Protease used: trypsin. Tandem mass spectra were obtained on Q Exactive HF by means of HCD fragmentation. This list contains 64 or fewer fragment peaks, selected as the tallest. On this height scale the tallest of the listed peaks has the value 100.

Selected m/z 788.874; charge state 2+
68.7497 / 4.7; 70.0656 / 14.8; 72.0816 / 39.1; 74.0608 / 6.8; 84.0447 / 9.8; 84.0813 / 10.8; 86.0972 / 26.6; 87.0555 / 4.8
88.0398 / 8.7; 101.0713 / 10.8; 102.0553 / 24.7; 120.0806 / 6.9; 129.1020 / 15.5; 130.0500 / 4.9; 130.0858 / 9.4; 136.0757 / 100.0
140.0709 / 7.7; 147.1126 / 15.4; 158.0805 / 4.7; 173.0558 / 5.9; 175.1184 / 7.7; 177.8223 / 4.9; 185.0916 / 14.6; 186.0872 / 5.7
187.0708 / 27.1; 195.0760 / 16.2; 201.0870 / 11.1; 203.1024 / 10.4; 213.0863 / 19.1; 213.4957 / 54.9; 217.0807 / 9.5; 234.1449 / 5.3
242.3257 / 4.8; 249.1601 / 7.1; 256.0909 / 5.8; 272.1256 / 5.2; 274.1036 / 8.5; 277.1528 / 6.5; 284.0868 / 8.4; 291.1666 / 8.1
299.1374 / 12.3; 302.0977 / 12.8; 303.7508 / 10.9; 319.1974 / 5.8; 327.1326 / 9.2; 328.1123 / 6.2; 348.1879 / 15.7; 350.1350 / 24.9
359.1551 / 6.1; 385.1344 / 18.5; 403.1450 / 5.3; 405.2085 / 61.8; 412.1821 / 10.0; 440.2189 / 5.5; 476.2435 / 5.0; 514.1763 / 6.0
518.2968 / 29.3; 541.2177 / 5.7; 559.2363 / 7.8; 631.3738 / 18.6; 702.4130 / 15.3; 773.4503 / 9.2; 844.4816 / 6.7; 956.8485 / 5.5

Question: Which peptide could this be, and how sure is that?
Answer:
- ETDGESNAAALLGGGSK, 99%

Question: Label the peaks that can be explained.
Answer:
* 147.1126 = y1
* 234.1449 = y2
* 291.1666 = y3
* 348.1879 = y4
* 405.2085 = y5
* 518.2968 = y6
* 631.3738 = y7
* 702.4130 = y8
* 773.4503 = y9
* 844.4816 = y10
* 403.1450 = b4
* 129.1020 = y1-H2O
* 130.0858 = y1-NH3
* 213.0863 = b2-H2O
* 328.1123 = b3-H2O
* 385.1344 = b4-H2O
* 514.1763 = b5-H2O
* 102.0553 = a1
* 203.1024 = a2
* 256.0909 = int(TDG-H2O)
* 274.1036 = int(TDG)
* 284.0868 = int(DGE-H2O)
* 302.0977 = int(DGE)
* 74.0608 = imm T
* 84.0447 = imm E-H2O
* 84.0813 = imm K-NH3
* 86.0972 = imm L/I
* 87.0555 = imm N
* 88.0398 = imm D